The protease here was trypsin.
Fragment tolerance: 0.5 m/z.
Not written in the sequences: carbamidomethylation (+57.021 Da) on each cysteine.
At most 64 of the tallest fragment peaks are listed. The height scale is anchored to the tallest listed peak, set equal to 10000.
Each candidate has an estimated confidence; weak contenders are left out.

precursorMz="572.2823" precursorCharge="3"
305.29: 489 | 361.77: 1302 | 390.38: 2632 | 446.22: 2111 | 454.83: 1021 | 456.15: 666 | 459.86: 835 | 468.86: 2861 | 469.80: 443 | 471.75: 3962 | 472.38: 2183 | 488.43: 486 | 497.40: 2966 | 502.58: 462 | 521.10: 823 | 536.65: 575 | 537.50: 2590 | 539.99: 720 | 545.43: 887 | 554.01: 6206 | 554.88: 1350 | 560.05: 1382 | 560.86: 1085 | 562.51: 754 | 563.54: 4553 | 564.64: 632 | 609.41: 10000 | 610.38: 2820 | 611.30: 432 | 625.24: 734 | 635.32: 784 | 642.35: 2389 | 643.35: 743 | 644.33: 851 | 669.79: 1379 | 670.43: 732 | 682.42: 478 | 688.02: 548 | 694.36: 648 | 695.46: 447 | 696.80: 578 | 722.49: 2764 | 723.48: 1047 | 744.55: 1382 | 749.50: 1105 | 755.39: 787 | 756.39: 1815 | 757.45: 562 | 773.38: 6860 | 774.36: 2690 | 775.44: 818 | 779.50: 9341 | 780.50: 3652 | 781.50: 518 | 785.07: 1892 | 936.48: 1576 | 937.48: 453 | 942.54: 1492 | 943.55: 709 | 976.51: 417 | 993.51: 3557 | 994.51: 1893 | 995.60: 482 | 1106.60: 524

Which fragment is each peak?
446.22 y4; 609.41 y5; 305.29 y5++; 722.49 y6; 361.77 y6++; 779.50 y7; 390.38 y7++; 942.54 y8; 471.75 y8++; 537.50 y9++; 688.02 y12++; 744.55 y13++; 456.15 b4; 642.35 b6; 773.38 b7; 936.48 b8; 468.86 b8++; 993.51 b9; 497.40 b9++; 1106.60 b10; 554.01 b10++; 635.32 b11++; 749.50 b13++; 785.07 b14++; 755.39 b7-H2O; 756.39 b7-NH3; 459.86 b8-H2O++; 976.51 b9-NH3; 488.43 b9-H2O++; 610.38 y5 isotope; 643.35 b6 isotope; 723.48 y6 isotope; 757.45 b7-NH3 isotope; 774.36 b7 isotope; 780.50 y7 isotope; 937.48 b8 isotope; 943.55 y8 isotope; 994.51 b9 isotope

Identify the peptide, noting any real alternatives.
{"INLDGEMYGLYDLAK": "almost certain"}